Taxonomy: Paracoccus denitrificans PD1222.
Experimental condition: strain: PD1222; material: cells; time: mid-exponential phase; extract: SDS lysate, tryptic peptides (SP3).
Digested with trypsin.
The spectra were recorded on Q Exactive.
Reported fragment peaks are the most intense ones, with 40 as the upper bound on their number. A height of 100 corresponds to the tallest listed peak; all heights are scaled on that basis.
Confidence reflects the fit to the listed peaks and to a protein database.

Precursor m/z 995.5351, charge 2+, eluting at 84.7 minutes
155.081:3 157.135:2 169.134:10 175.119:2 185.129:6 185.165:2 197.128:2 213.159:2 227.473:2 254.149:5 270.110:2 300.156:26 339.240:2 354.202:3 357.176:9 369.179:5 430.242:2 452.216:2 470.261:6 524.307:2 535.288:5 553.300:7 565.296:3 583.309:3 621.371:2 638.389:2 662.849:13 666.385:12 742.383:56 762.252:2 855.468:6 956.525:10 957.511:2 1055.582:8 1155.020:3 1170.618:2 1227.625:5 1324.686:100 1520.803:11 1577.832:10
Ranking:
- ALDLGPVPGDVTIPSQGPTR [near certain, 99%]
Elemental formula: C87H144N24O29 | Monoisotopic mass: 1989.0531 Da | Bond coverage: 13 of 19 | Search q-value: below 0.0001 | Protein match: Uncharacterized protein (Pden_1723, A1B2S6) | Protein's organism: Paracoccus denitrificans | Residues the ladder does not order: A1-L2, P6-V7, P14-Q16, G17-T19
Assignments: [(175.12, "y1 +R"), (430.24, "y4 +GPT"), (742.38, "y7 +PSQ"), (855.47, "y8 +I"), (956.53, "y9 +T"), (1055.58, "y10 +V"), (1170.62, "y11 +D"), (1227.63, "y12 +G"), (1324.69, "y13 +P"), (662.85, "y13 2+"), (1520.80, "y15 +PV"), (1577.83, "y16 +G"), (185.13, "b2 +AL"), (300.16, "b3 +D"), (470.26, "b5 +LG"), (666.39, "b7 +PV"), (157.14, "a2"), (638.39, "a7"), (155.08, "internal GP"), (169.13, "internal PV-CO"), (197.13, "internal PV"), (254.15, "internal GPV"), (270.11, "internal PGD"), (369.18, "internal VPGD"), (565.30, "internal PVPGDV"), (583.31, "internal PGDVTI")]